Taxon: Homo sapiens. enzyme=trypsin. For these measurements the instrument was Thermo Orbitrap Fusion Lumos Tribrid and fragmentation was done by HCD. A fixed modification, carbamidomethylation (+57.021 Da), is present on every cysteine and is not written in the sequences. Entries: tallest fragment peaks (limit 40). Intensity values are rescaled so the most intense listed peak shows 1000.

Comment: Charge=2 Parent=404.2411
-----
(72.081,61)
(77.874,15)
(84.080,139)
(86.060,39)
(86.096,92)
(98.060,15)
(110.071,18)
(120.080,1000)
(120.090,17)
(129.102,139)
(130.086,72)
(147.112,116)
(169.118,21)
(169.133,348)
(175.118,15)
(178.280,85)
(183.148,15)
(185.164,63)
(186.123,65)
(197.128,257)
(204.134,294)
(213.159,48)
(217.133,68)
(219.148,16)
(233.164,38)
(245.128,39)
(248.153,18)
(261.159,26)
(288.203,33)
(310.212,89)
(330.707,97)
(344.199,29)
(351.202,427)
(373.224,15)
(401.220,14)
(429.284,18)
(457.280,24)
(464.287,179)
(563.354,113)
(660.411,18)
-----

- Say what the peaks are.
  147.112 = y1+ +K, 204.134 = y2+ +G, 351.202 = y3+ +F, 464.287 = y4+ +I, 563.354 = y5+ +V, 660.411 = y6+ +P, 330.707 = y6++, 245.128 = b2+ +FP, 344.199 = b3+ +V, 457.280 = b4+ +I, 129.102 = y1-H2O+, 130.086 = y1-NH3+, 186.123 = y2-H2O+, 217.133 = a2+, 429.284 = a4+, 169.133 = internal-PV-CO, 185.164 = internal-VI-CO, 197.128 = internal-PV, 213.159 = internal-VI, 233.164 = internal-IF-CO, 261.159 = internal-IF, 310.212 = internal-PVI, 72.081 = V immonium, 84.080 = K-NH3 immonium, 86.096 = L/I immonium, 120.080 = F immonium

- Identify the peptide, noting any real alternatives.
  1. FPVIFGK - near certain, 99%